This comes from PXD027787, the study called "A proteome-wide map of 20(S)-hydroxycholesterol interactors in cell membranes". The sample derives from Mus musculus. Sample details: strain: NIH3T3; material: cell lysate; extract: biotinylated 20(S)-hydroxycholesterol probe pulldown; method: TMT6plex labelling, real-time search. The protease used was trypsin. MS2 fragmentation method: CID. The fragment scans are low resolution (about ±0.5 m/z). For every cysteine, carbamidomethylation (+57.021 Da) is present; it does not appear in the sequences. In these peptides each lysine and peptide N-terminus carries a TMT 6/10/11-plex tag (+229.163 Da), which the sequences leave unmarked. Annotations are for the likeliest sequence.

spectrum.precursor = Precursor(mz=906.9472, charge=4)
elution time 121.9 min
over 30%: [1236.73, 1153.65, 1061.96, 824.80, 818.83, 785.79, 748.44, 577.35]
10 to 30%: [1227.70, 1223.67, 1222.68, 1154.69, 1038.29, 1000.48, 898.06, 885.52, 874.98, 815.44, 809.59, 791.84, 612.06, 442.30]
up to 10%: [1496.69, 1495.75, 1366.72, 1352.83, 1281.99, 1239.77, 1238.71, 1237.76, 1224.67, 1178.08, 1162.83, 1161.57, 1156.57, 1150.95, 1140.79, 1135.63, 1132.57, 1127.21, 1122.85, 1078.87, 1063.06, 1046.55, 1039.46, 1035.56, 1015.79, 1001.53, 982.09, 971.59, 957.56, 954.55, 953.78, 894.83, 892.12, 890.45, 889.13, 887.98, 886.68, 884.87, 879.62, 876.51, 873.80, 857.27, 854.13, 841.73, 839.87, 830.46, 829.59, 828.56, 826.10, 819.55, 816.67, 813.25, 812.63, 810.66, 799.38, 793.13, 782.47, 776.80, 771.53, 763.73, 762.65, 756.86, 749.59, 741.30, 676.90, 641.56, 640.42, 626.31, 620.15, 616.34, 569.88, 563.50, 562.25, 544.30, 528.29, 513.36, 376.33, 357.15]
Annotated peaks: 442.30 y_4, 513.36 y_5, 577.35 y_11++, 620.15 y_17+++, 791.84 b_13++ or b_20+++, 824.80 b_21+++, 828.56 y_8, 829.59 y_8 13C, 957.56 y_9, 1000.48 b_26+++, 1038.29 b_27+++, 1061.96 b_28+++, 1135.63 y_11-H2O, 1153.65 y_11, 1154.69 y_11 13C, 1227.70 b_21-H2O++, 1236.73 b_21++
Candidate: SGTHTLPVEQGDMQGHFSM(+15.99)SVPVESDIAPVAR (likely, 80%); or SGTHTLPVEQGDM(+15.99)QGHFSMSVPVESDIAPVAR (long shot, 15%)
These differ only in where the modification sits.
Protein: Alpha-2-macroglobulin (A2M, Q7SIH1)
Residues: 508-539
Protein's organism: Bos taurus
Precursor neutral mass: 3623.760 Da